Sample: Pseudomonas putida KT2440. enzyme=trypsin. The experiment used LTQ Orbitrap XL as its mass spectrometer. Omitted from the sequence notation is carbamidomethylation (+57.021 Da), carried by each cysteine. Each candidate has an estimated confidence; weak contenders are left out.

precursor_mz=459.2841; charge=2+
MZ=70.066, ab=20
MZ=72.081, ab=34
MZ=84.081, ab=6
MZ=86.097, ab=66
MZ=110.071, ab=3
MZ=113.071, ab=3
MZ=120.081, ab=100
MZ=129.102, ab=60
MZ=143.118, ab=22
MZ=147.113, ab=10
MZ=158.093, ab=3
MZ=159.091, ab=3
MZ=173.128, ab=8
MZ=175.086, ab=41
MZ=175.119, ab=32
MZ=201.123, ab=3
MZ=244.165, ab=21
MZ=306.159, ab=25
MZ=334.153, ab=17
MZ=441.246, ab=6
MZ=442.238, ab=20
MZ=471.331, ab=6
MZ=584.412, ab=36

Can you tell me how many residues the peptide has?
Residues: 7.

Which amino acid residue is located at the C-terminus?
Lysine, written K.

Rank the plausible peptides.
FWLVKPK [0.95]

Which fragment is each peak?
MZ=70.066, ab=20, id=imm(P)
MZ=72.081, ab=34, id=imm(V)
MZ=84.081, ab=6, id=imm(K-NH3)
MZ=86.097, ab=66, id=imm(L/I)
MZ=110.071, ab=3, id=?
MZ=113.071, ab=3, id=?
MZ=120.081, ab=100, id=imm(F)
MZ=129.102, ab=60, id=y1-H2O
MZ=143.118, ab=22, id=?
MZ=147.113, ab=10, id=y1
MZ=158.093, ab=3, id=?
MZ=159.091, ab=3, id=imm(W)
MZ=173.128, ab=8, id=?
MZ=175.086, ab=41, id=?
MZ=175.119, ab=32, id=?
MZ=201.123, ab=3, id=?
MZ=244.165, ab=21, id=y2
MZ=306.159, ab=25, id=a2
MZ=334.153, ab=17, id=b2
MZ=441.246, ab=6, id=?
MZ=442.238, ab=20, id=?
MZ=471.331, ab=6, id=y4
MZ=584.412, ab=36, id=y5

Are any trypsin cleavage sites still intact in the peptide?
No site was missed.

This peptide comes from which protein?
Glutamate synthase [NADPH] large chain (gltB, Q88CV4), residues 1459 to 1465.